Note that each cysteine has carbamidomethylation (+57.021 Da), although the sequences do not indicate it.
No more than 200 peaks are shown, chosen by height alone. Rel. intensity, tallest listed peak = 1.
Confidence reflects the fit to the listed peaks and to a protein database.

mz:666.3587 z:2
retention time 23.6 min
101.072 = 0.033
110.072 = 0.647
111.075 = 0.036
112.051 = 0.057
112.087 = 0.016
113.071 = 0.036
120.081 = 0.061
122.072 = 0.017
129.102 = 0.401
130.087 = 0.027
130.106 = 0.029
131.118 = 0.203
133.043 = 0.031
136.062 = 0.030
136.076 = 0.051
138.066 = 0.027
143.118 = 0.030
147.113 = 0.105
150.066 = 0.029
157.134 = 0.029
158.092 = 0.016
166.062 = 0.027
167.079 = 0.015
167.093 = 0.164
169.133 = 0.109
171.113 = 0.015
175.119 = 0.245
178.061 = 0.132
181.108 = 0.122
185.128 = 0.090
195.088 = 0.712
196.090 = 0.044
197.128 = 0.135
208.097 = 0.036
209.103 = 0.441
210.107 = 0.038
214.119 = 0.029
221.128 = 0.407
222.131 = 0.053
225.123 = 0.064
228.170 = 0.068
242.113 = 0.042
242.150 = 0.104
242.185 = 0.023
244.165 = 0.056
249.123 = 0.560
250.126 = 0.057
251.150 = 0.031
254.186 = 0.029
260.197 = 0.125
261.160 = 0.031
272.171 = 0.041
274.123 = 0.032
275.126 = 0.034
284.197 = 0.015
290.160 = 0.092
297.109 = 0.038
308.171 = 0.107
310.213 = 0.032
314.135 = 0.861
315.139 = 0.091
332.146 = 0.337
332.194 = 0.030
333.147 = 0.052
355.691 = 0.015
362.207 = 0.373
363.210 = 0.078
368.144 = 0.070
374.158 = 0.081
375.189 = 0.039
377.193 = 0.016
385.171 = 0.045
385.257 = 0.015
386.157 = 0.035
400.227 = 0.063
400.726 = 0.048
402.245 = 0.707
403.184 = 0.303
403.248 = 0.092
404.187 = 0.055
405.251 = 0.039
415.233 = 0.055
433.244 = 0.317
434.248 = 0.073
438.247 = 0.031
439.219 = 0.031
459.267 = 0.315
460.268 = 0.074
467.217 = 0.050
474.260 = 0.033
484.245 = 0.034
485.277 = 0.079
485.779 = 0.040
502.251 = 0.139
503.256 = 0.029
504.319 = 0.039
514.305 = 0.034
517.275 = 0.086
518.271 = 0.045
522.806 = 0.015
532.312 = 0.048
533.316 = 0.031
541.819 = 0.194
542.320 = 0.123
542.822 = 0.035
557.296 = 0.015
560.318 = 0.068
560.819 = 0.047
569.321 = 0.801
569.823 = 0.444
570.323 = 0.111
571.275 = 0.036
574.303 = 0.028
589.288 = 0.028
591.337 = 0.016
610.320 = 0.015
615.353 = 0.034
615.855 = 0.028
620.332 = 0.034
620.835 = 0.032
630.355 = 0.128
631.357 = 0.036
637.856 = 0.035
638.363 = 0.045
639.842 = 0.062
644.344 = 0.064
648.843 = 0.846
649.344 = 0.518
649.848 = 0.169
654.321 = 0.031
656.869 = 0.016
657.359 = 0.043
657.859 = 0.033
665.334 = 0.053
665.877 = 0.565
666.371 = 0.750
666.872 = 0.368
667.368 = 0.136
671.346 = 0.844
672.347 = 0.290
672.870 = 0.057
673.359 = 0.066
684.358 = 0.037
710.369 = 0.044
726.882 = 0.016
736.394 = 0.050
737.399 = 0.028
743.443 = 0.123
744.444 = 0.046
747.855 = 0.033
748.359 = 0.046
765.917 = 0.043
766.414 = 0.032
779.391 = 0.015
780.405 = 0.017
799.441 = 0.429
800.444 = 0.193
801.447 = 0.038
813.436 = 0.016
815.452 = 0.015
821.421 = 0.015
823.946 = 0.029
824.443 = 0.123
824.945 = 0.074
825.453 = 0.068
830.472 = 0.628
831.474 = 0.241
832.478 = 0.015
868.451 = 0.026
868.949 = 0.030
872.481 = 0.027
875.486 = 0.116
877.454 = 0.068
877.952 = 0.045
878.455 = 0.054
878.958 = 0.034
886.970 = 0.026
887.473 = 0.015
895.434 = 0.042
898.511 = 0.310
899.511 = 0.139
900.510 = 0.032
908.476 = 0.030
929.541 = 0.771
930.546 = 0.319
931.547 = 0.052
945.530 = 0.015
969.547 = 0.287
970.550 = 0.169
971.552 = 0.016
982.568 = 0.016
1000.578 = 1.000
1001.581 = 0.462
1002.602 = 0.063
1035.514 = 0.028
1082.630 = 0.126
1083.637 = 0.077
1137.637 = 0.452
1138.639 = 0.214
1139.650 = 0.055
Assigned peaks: 175.12 y1, 402.25 y4, 517.28 y5, 630.36 y6, 743.44 y7, 830.47 y8, 929.54 y9, 1000.58 y10, 1137.64 y11, 569.32 y11^2, 637.86 y12^2, 195.09 b2, 332.15 b3, 403.18 b4, 502.25 b5, 589.29 b6, 815.45 b8, 158.09 y1-NH3, 982.57 y10-H2O, 560.32 y11-H2O^2, 314.14 b3-H2O, 385.17 b4-H2O, 484.25 b5-H2O, 571.28 b6-H2O, 684.36 b7-H2O, 167.09 a2, 375.19 a4, 474.26 a5, 657.36 parent-H2O^2, 143.12 internal AV-CO, 171.11 internal AV, 181.11 internal HA-CO, 209.10 internal HA, 275.13 internal HH, 308.17 internal HAV, 110.07 imm H, 112.09 imm R-NH3, 111.08 imm H isotope, 196.09 b2 isotope, 210.11 internal HA isotope, 315.14 b3-H2O isotope, 333.15 b3 isotope, 403.25 y4 isotope, 404.19 b4 isotope, 503.26 b5 isotope, 560.82 y11-H2O^2 isotope, 569.82 y11^2 isotope, 570.32 y11^2 2nd isotope, 631.36 y6 isotope, 638.36 y12^2 isotope, 657.86 parent-H2O^2 isotope, 744.44 y7 isotope, 831.47 y8 isotope, 832.48 y8 2nd isotope, 930.55 y9 isotope, 931.55 y9 2nd isotope, 1001.58 y10 isotope, 1138.64 y11 isotope, 1139.65 y11 2nd isotope
Hits:
1. GHHAVSLLDGGLR [0.90]
Modified residues: none
Calculated mass: 1330.7106 Da
Error: -5.8 ppm
Share of listed intensity explained: 45%
Protein: 3-mercaptopyruvate sulfurtransferase (MPST, P25325)
Species: Homo sapiens
Neutral mass: 1330.703 Da

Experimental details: organism=Homo sapiens. Sample conditions: run type: fraction series; strain: Hep3B; material: cells; health: hepatocellular carcinoma; method: Q Exactive, data-dependent LC-MS/MS; fraction: fraction 9. Peptides were fragmented with HCD.